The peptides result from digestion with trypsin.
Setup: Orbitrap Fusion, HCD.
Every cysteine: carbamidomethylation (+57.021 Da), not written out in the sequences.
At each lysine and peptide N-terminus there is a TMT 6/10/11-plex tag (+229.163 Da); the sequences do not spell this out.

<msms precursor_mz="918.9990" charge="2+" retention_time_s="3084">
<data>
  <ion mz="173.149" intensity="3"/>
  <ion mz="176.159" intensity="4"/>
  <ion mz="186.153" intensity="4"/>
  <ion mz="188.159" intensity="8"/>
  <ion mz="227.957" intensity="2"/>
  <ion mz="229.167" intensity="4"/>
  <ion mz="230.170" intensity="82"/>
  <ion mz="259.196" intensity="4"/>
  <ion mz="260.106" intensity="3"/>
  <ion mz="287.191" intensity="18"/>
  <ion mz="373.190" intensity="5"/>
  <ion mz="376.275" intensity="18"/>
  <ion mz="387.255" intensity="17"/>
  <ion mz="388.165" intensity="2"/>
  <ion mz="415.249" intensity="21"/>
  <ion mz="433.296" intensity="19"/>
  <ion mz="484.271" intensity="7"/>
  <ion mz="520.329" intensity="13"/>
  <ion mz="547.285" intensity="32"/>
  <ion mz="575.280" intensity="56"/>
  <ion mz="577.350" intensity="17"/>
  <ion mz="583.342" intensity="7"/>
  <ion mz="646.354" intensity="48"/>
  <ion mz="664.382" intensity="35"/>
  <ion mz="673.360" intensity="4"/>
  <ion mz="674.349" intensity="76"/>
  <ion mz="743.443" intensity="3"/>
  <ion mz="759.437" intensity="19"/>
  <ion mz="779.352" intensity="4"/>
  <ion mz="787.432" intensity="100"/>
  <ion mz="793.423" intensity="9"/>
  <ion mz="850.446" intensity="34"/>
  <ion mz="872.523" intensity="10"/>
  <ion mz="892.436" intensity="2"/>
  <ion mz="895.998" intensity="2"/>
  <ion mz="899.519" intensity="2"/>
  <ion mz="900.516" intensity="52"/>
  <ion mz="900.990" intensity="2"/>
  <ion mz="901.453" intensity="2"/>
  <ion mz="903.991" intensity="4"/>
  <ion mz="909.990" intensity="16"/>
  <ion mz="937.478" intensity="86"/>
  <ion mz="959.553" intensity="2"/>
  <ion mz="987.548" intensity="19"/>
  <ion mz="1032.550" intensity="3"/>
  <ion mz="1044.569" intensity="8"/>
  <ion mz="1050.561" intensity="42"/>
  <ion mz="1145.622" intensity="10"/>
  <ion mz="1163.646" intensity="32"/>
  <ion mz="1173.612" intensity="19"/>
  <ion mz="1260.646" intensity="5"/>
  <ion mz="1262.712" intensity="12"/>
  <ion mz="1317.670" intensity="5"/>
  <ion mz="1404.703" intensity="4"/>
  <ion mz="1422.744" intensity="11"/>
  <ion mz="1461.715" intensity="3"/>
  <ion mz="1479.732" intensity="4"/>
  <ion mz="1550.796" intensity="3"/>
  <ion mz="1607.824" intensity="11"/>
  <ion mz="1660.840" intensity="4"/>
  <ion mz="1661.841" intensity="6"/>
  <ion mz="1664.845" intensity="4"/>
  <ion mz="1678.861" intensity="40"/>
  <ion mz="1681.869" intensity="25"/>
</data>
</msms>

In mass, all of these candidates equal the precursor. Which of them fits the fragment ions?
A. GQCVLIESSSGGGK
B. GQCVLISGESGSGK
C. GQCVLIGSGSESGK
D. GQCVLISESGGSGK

The answer is B. The b and y ion matches total 16 for A, 26 for B, 20 for C and 22 for D.

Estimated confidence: 99%
Assigned peaks: 230.170 is whole tag, 259.196 is a1, 260.106 is int. CV, 287.191 is b1, 373.190 is int. CVL, 376.275 is y1, 387.255 is a2, 388.165 is int. QCV, 415.249 is b2, 433.296 is y2, 520.329 is y3, 547.285 is a3, 575.280 is b3, 577.350 is y4, 646.354 is a4, 664.382 is y5, 674.349 is b4, 759.437 is a5, 787.432 is b5, 793.423 is y6, 850.446 is y7, 872.523 is a6, 900.516 is b6, 909.990 is parent-H2O++, 937.478 is y8, 959.553 is a7, 987.548 is b7, 1032.550 is y9-H2O, 1044.569 is b8, 1050.561 is y9, 1145.622 is a9, 1163.646 is y10, 1173.612 is b9, 1260.646 is b10, 1262.712 is y11, 1317.670 is b11, 1404.703 is b12, 1422.744 is y12, 1461.715 is b13, 1550.796 is y13